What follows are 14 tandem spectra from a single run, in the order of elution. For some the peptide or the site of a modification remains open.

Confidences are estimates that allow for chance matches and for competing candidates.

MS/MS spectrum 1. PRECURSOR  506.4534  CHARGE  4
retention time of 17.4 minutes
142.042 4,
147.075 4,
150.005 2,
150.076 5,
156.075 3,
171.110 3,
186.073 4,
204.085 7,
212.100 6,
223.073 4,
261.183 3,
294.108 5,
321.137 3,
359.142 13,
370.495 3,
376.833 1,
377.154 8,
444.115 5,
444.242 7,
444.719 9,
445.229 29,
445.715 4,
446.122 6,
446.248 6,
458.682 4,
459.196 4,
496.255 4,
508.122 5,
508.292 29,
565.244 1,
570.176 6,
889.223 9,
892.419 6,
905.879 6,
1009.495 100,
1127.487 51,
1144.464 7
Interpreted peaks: 156.075 [y1 +H], 565.244 [y5], 1127.487 [y10], 570.176 [b5]
Candidates: {"SDDHDPNDPNVDHTGHNH": "low, 60%"}

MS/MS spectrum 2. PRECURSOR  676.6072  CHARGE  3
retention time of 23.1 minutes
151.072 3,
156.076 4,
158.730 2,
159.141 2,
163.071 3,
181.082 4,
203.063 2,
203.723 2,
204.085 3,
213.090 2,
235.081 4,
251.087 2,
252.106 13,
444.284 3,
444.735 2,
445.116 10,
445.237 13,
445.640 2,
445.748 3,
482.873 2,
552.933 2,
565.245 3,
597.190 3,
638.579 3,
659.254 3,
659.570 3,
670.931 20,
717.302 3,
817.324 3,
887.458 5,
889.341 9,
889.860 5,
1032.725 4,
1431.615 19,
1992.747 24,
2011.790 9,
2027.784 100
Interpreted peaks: 156.076 [y1 +H], 565.245 [y5], 817.324 [y7 +DH], 1431.615 [y13], 252.106 [b2 +NH], 597.190 [b5 +DDD], 235.081 [b2-NH3], 670.931 [precursor-NH3^3+], 2027.784 [precursor]
Candidates: {"NHDDDPSDTTIDHTGHNH": "high, 90%"}

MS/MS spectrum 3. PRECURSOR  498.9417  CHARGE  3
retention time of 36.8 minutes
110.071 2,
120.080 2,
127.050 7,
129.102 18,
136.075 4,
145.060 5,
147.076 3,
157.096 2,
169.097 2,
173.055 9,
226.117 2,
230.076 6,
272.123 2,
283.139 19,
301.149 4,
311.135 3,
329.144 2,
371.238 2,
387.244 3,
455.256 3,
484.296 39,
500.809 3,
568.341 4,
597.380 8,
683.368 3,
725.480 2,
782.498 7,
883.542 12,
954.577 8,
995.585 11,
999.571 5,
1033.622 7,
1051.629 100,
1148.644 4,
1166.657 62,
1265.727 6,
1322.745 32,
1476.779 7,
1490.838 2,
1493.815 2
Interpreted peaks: 387.244 [y4], 484.296 [y5 +P], 597.380 [y6 +L], 725.480 [y7 +K], 782.498 [y8 +G], 883.542 [y9 +T], 954.577 [y10 +A], 1051.629 [y11 +P], 1166.657 [y12 +D], 1265.727 [y13 +V], 1322.745 [y14 +G], 173.055 [b2 +GD], 230.076 [b3 +G], 329.144 [b4 +V], 1033.622 [y11-H2O], 1148.644 [y12-H2O], 311.135 [b4-H2O], 145.060 [a2], 301.149 [a4], 129.102 [internal GV-CO], 157.096 [internal GV], 169.097 [internal PA], 272.123 [internal DGV], 455.256 [internal PATGK], 568.341 [internal PATGKL]
Candidates: {"GDGVDPATGKLPGGRV-(-0.98)": "high, 90%"}

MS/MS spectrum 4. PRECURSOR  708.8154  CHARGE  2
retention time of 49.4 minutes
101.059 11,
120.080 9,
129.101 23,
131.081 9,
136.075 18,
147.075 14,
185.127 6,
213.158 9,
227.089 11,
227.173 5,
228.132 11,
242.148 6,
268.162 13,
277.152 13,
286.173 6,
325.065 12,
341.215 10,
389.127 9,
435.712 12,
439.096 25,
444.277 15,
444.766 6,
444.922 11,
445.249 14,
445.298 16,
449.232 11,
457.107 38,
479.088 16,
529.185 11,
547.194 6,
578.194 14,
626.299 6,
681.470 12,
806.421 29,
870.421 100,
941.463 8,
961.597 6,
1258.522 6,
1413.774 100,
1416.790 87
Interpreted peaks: 626.299 [y5], 870.421 [y7 +PF], 435.712 [y7^2+], 941.463 [y8 +A], 1258.522 [y11 +DDS], 389.127 [b4], 547.194 [b6 +SA], 806.421 [y7-CH4SO], 529.185 [b6-H2O], 131.081 [a2], 120.080 [imm(F)]
Candidates: {"SADDSAPFGTM(+15.99)RF-(-0.98)": "high, 90%"}

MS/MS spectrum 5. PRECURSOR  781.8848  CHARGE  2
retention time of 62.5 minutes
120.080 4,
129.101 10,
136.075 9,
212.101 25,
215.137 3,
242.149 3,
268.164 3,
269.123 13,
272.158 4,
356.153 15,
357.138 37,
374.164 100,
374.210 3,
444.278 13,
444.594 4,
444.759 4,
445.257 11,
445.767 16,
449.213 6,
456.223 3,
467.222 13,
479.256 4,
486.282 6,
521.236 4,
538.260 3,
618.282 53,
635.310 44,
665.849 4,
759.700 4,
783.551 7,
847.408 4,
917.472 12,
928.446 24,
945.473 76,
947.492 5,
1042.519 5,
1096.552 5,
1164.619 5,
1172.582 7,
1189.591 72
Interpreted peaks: 374.164 [y4], 521.236 [y5 +F], 618.282 [y6 +P], 928.446 [y9 +PNV], 212.101 [b3 +PGG], 269.123 [b4 +G], 467.222 [b6 +PT], 635.310 [b8 +PA], 945.473 [b11 +PNV], 1042.519 [b12 +P], 1189.591 [b13 +F], 356.153 [y4-H2O], 357.138 [y4-NH3], 449.213 [b6-H2O], 917.472 [a11], 456.223 [internal PFPN], 479.256 [internal PAPNV], 120.080 [imm(F)]
Candidates: {"PGGGPTPAPNVPFPNGS": "high, 90%"}

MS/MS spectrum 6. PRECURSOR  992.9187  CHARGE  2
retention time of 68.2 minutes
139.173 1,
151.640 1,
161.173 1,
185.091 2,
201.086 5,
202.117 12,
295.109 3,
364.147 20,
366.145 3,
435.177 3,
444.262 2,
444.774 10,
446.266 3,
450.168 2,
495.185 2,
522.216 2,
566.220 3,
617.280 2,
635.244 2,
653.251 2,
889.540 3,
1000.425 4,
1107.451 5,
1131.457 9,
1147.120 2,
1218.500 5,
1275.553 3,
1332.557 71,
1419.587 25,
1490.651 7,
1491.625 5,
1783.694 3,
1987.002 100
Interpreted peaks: 202.117 [y2 +PS-(-0.98)], 617.280 [y5 +HFM], 1107.451 [y10], 1332.557 [y12 +PQ], 1419.587 [y13 +S], 1490.651 [y14 +A], 201.086 [b2 +AE], 364.147 [b3 +Y], 495.185 [b4 +M], 566.220 [b5 +A], 653.251 [b6 +S], 1783.694 [b16], 1218.500 [y11-NH3], 635.244 [b6-H2O], 185.091 [internal SP], 295.109 [internal YM], 366.145 [internal YMA]
Candidates: {"AEYMASPQGGDNFHFMPS-(-0.98)": "high, 90%"}

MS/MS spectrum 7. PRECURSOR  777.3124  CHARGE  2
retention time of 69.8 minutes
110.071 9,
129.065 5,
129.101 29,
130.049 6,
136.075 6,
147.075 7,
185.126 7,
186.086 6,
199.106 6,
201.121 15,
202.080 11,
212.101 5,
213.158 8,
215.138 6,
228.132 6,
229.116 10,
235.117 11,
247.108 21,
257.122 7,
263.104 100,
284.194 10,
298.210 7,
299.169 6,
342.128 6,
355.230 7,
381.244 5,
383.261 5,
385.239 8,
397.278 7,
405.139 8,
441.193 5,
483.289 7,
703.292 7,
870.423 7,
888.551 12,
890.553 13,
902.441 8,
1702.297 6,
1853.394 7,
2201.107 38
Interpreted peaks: 263.104 [y2 +PM(+15.99)], 703.292 [y6], 405.139 [b4], 199.106 [y2-CH4SO], 342.128 [internal PED]
Candidates: {"SMADISDMPEDVPM(+15.99)": "low, 55%"}

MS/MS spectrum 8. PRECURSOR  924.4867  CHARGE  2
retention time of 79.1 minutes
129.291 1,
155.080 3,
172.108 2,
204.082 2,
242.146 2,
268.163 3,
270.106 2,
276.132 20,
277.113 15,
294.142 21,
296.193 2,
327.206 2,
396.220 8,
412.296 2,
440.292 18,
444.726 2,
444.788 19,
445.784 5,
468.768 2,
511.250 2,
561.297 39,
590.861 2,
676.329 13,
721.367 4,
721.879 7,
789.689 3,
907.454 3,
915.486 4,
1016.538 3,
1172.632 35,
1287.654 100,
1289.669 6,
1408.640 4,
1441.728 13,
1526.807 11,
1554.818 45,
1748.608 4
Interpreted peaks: 294.142 [y2 +QF], 561.297 [y5 +PGI], 676.329 [y6 +D], 327.206 [b3 +GRI], 440.292 [b4 +I], 915.486 [b8], 1016.538 [b9 +T], 1172.632 [b11 +GV], 1287.654 [b12 +D], 1441.728 [b14 +PG], 721.367 [b14^2+], 1554.818 [b15 +I], 276.132 [y2-H2O], 277.113 [y2-NH3], 412.296 [a4], 1526.807 [a15], 155.080 [internal PG], 242.146 [internal IQ], 268.163 [internal PGI], 270.106 [internal DPG], 396.220 [internal PGIQ]
Candidates: {"GRIIPQSYTGVDPGIQF": "high, 90%"}

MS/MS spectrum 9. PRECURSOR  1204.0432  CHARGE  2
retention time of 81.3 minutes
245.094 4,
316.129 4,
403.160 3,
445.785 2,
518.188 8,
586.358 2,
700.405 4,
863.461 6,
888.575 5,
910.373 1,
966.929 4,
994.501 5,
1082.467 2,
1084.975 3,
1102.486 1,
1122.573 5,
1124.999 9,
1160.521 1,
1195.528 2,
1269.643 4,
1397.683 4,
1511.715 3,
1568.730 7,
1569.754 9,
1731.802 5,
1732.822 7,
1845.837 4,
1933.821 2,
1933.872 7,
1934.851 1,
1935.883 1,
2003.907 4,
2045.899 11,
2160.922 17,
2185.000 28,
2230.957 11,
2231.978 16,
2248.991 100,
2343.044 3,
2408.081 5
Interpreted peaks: 586.358 [y5], 700.405 [y6 +N], 863.461 [y7 +Y], 994.501 [y8 +M], 1122.573 [y9 +Q], 1269.643 [y10 +F], 1397.683 [y11 +Q], 1511.715 [y12 +N], 1568.730 [y13 +G], 1731.802 [y14 +Y], 1933.872 [y16 +SD], 2248.991 [y19 +PM(+15.99)A], 1124.999 [y19^2+], 1160.521 [y20^2+ +A], 403.160 [b4], 1102.486 [b19^2+], 2185.000 [y19-CH4SO], 2230.957 [y19-H2O], 2231.978 [y19-NH3], 1195.528 [precursor-NH3^2+], 245.094 [internal PM(+15.99)], 316.129 [internal APM(+15.99)], 518.188 [internal PM(+15.99)ASD]
Candidates: {"SAPM(+15.99)ASDYGNQFQMYNRLIDA-(-0.98)": "very high, 98%"}

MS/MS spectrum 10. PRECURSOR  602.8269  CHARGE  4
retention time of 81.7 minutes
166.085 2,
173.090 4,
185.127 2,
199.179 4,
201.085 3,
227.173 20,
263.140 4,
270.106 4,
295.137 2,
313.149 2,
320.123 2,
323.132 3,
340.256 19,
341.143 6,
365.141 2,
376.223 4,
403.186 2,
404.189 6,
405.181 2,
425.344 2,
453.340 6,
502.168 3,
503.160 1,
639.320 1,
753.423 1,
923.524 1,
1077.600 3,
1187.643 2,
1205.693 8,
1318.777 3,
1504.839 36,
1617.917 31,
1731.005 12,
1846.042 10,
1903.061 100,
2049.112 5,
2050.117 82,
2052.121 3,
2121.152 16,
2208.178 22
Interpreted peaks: 1077.600 [y10], 1205.693 [y11 +K], 1318.777 [y12 +L], 1504.839 [y14 +GE], 1617.917 [y15 +I], 1731.005 [y16 +I], 1846.042 [y17 +D], 923.524 [y17^2+], 1903.061 [y18 +G], 2050.117 [y19 +F], 2121.152 [y20 +A], 2208.178 [y21 +S], 201.085 [b2 +EA], 270.106 [b3-H2O], 341.143 [b4-H2O], 173.090 [a2], 199.179 [internal II-CO], 227.173 [internal II], 320.123 [internal FGD]
Candidates: {"EASAFGDIIGELKGKGLGGRMRF-(-0.98)": "very high, 99%"}

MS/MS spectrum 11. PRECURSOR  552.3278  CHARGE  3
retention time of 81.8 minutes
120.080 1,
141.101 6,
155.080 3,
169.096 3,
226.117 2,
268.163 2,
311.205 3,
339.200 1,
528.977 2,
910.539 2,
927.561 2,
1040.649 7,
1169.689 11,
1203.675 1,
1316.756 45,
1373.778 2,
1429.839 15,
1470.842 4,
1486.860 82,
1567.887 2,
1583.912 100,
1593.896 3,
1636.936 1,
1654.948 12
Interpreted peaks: 927.561 [y8], 1040.649 [y9 +L], 1169.689 [y10 +E], 1316.756 [y11 +F], 1429.839 [y12 +L], 1486.860 [y13 +G], 1583.912 [y14 +P], 169.096 [b2 +AP], 226.117 [b3 +G], 339.200 [b4 +L], 910.539 [y8-NH3], 141.101 [a2], 311.205 [a4], 1654.948 [precursor], 155.080 [internal PG], 268.163 [internal PGL], 120.080 [imm(F)]
Candidates: {"APGLFELPSRSVRLI": "very high, 99%"}

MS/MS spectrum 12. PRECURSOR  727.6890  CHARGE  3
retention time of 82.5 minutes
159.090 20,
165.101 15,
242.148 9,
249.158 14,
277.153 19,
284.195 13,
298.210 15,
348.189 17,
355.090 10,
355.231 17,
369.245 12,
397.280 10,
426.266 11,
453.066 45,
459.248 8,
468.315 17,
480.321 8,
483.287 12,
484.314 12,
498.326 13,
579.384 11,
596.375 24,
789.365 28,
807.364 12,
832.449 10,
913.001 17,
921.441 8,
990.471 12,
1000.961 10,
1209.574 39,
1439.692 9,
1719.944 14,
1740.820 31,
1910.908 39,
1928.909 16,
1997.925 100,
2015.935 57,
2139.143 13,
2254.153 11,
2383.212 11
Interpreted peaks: 277.153 [b2 +LY], 832.449 [b7], 1209.574 [b10 +FDD], 1740.820 [b14], 921.441 [b15^2+ +T], 1928.909 [b16 +S], 2015.935 [b17 +S], 1910.908 [b16-H2O], 1997.925 [b17-H2O], 249.158 [a2]
Candidates: {"LYLKQADFDDPRMFTSSF": "high, 90%"}

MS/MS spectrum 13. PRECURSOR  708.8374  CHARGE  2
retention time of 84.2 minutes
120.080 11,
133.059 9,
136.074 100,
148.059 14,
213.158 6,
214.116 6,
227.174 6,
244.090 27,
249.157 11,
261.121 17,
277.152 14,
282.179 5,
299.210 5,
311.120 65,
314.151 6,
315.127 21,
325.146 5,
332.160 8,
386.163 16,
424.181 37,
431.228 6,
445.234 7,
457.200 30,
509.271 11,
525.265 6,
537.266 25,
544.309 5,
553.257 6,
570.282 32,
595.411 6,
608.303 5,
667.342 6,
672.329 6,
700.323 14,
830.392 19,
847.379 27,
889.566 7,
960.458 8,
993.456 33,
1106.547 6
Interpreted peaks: 148.059 [y1 +E], 311.120 [y2 +Y], 847.379 [y6], 960.458 [y7 +L], 244.090 [b2 +DQ], 315.127 [b3 +A], 386.163 [b4 +A], 457.200 [b5 +A], 570.282 [b6 +L], 830.392 [b8 +PY], 993.456 [b9 +Y], 1106.547 [b10 +L], 553.257 [b6-NH3], 700.323 [precursor-NH3^2+], 214.116 [internal AAA], 249.157 [internal YL-CO], 261.121 [internal PY], 277.152 [internal YL], 282.179 [internal ALP], 424.181 [internal PYY], 537.266 [internal LPYY], 136.074 [imm(Y)]
Candidates: {"DQAAALPYYLYE": "very high, 99%"}

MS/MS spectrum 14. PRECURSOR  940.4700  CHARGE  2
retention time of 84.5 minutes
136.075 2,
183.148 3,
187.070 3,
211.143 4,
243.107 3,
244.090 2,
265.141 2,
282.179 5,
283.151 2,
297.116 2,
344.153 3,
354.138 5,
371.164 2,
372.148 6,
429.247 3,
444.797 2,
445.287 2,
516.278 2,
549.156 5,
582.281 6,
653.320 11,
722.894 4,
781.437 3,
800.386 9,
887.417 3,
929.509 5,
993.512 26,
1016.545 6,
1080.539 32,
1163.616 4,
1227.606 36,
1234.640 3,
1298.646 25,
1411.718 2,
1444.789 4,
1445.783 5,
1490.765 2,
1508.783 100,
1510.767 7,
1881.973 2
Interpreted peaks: 781.437 [y6], 993.512 [y8 +PD], 1080.539 [y9 +S], 1227.606 [y10 +F], 1298.646 [y11 +A], 1411.718 [y12 +L], 1508.783 [y13 +P], 243.107 [b4], 372.148 [b5 +E], 582.281 [b7 +PL], 653.320 [b8 +A], 800.386 [b9 +F], 887.417 [b10 +S], 929.509 [y8-CH4SO], 1016.545 [y9-CH4SO], 1163.616 [y10-CH4SO], 1234.640 [y11-CH4SO], 1444.789 [y13-CH4SO], 1490.765 [y13-H2O], 354.138 [b5-H2O], 344.153 [a5], 183.148 [internal PL-CO], 187.070 [internal GE], 211.143 [internal PL], 282.179 [internal PLA], 429.247 [internal PLAF], 516.278 [internal PLAFS], 1445.783 [y13-CH4SO iso1]
Candidates: {"GGAGEPLAFSPDM(+15.99)LSLRF-(-0.98)": "high, 90%"}

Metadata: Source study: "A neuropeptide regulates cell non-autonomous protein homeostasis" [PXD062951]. In terms of species, the sample is from Caenorhabditis elegans. Frozen worm pellets homogenized in 90:9:1 methanol/water/acetic acid, sonicated, delipidated with hexane, size-exclusion filtered (>700 Da) and C18 desalted; peptidomics on a Q Exactive. Experimental condition: material: whole worms (adult hermaphrodites); time: day 2 of adulthood; medium: liquid culture with E. coli OP50; extract: methanol/water/acetic acid peptide extract, delipidated, size-excluded, C18 desalted. A protease was not used on the sample before the peptides were measured. Data were collected on Q Exactive.